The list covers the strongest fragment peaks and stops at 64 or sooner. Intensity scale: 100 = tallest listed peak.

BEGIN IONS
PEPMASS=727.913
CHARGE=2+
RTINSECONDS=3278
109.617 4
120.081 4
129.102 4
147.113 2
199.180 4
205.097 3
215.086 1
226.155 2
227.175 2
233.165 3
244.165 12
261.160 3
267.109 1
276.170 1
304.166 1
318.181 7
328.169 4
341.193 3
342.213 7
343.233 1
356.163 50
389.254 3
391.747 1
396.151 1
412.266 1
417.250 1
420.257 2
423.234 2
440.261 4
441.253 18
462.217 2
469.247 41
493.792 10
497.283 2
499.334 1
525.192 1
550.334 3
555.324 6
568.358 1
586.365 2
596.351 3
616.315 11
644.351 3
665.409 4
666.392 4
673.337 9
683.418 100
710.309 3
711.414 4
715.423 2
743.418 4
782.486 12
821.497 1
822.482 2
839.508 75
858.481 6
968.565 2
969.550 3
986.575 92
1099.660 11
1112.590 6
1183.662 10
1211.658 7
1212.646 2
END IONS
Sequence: C(pyrocam)VLIFGVPSRVPK
P(correct): 0.70
Peak identities:
120.081	immonium F
129.102	y(1)-H2O
147.113	y(1)
199.180	LI-CO internal
205.097	FG internal
215.086	a(2)
226.155	y(2)-H2O
227.175	LI internal
233.165	IF-CO internal
244.165	y(2)
261.160	IF internal
304.166	FGV internal
318.181	IFG internal
328.169	a(3)
341.193	PSR internal
342.213	y(6)(2+)
343.233	y(3)
356.163	b(3)
391.747	y(7)(2+)
417.250	IFGV internal
420.257	y(8)(2+)
440.261	VPSR internal
441.253	a(4)
469.247	b(4)
493.792	y(9)(2+)
499.334	y(4)
550.334	y(10)(2+)
568.358	y(5)-H2O
586.365	y(5)
616.315	b(5)
665.409	y(6)-H2O
666.392	y(6)-NH3
673.337	b(6)
683.418	y(6)
782.486	y(7)
821.497	y(8)-H2O
822.482	y(8)-NH3
839.508	y(8)
968.565	y(9)-H2O
969.550	y(9)-NH3
986.575	y(9)
1099.660	y(10)
1112.590	b(10)
1183.662	a(11)
1211.658	b(11)

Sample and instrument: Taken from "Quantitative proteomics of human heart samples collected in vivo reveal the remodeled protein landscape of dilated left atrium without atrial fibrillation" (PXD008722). The biological source of the sample is Homo sapiens. The sample: material: right atrium biopsy; clinical group: mitral valve regurgitation; fraction: 7. Proteins were digested with trypsin. Mass spectrometer: Q Exactive. Fragmentation method: HCD.